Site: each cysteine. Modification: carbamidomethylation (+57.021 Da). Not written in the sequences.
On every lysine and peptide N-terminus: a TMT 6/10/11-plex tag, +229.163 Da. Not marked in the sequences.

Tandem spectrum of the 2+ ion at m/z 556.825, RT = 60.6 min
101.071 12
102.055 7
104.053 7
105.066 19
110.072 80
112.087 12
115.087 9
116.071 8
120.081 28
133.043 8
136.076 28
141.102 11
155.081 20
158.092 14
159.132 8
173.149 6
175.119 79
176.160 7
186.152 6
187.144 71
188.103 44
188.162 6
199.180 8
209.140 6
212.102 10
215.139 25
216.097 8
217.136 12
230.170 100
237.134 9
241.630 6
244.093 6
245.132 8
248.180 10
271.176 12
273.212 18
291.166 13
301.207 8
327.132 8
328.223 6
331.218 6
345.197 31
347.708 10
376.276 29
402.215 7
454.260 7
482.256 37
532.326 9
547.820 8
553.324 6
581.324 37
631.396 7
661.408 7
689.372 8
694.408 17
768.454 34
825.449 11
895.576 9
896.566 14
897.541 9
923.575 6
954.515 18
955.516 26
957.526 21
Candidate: DHVIMLR, probability 99%
Chemical formula: C46[13C]4H86N13[15N]O12S; Monoisotopic mass: 1111.6375 Da; Backbone bonds with an ion: 6 of 6; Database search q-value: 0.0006; Observed mass: 1111.635 Da; Order not shown by the fragments: none
Fragment assignments:
101.071 12 ?
102.055 7 ?
104.053 7 imm. M
105.066 19 ?
110.072 80 imm. H
112.087 12 imm. R-NH3
115.087 9 ?
116.071 8 ?
120.081 28 ?
133.043 8 ?
136.076 28 ?
141.102 11 ?
155.081 20 ?
158.092 14 y1-NH3
159.132 8 ?
173.149 6 ?
175.119 79 y1
176.160 7 ?
186.152 6 ?
187.144 71 ?
188.103 44 ?
188.162 6 ?
199.180 8 ?
209.140 6 ?
212.102 10 ?
215.139 25 ?
216.097 8 ?
217.136 12 ?
230.170 100 whole tag
237.134 9 ?
241.630 6 ?
244.093 6 ?
245.132 8 ?
248.180 10 ?
271.176 12 y2-NH3
273.212 18 ?
291.166 13 ?
301.207 8 ?
327.132 8 ?
328.223 6 ?
331.218 6 ?
345.197 31 b1
347.708 10 b4^2
376.276 29 ?
402.215 7 y3-NH3
454.260 7 a2
482.256 37 b2
532.326 9 y4
547.820 8 precursor-H2O^2
553.324 6 a3
581.324 37 b3
631.396 7 y5
661.408 7 ?
689.372 8 ?
694.408 17 b4
768.454 34 y6
825.449 11 b5
895.576 9 ?
896.566 14 ?
897.541 9 ?
923.575 6 ?
954.515 18 ?
955.516 26 ?
957.526 21 ?

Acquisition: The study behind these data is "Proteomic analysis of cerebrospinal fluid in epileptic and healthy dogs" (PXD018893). Sample species: Canis lupus familiaris. Cerebrospinal fluid proteomes of healthy dogs, dogs with idiopathic epilepsy with or without antiepileptic medication, and dogs with seizures due to structural brain abnormalities were compared. Individual samples were TMT-labelled and multiplexed with a pooled internal standard. Digestion: trypsin. The instrument in this experiment was Q Exactive Plus.